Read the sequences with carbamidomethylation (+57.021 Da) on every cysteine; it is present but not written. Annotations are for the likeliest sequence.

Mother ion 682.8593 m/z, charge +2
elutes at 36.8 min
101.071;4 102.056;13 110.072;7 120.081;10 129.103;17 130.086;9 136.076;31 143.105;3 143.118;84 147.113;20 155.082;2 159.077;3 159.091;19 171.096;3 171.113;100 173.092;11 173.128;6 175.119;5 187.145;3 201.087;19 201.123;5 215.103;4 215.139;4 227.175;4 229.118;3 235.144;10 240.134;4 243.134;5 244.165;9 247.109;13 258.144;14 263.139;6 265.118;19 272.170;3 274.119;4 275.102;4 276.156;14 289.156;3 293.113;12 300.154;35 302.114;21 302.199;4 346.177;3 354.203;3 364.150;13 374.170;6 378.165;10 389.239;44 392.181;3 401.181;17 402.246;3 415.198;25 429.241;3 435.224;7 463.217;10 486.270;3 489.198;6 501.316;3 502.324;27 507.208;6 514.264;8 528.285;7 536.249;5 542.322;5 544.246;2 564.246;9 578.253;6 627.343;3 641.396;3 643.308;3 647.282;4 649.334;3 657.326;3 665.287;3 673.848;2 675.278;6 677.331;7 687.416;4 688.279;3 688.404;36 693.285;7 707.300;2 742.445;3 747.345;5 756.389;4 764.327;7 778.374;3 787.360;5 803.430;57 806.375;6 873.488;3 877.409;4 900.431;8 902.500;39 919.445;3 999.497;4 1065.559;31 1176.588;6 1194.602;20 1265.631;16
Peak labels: imm. E (102.06), y1-H2O (129.10), y1-NH3 (130.09), imm. Y (136.08), a2 (143.12), y1 (147.11), imm. W (159.09), b2 (171.11), int AE-CO (173.09), int AE (201.09), int VD (215.10), int LE-CO (215.14), int IL (227.18), int YV-CO (235.14), int LE (243.13), y2-H2O (258.14), int YV (263.14), int EY-CO (265.12), int DW-CO (274.12), int EY-H2O (275.10), y2 (276.16), int EY (293.11), b3 (300.15), int DW (302.11), int AEY (364.15), int EYV-H2O (374.17), int YVD (378.17), y3 (389.24), int EYV (392.18), int VDW (401.18), int DWI (415.20), a4 (435.22), b4 (463.22), y4 (502.32), int EYVD (507.21), int VDWI (514.26), int DWIL (528.29), int YVDW (564.25), parent-H2O 2+ (673.85), y5 (688.40), y6 (803.43), y7 (902.50), y8 (1065.56), y9-H2O (1176.59), y9 (1194.60), y10 (1265.63)
Suggested sequence: VAEYVDWILEK
Est. probability: 99%
Formula: C65H97N13O19; Error: +1.2 ppm; Bonds covered: 10 of 10; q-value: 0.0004; Precursor neutral mass: 1363.704 Da; Stretches of unproven order: none

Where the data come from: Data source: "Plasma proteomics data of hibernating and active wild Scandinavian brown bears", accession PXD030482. Derived from Ursus arctos arctos. The sample: material: blood plasma (EDTA); extract: 50K MWCO filter permeate. For digestion, trypsin was used. Tandem mass spectra were obtained on Q Exactive HF by means of HCD fragmentation.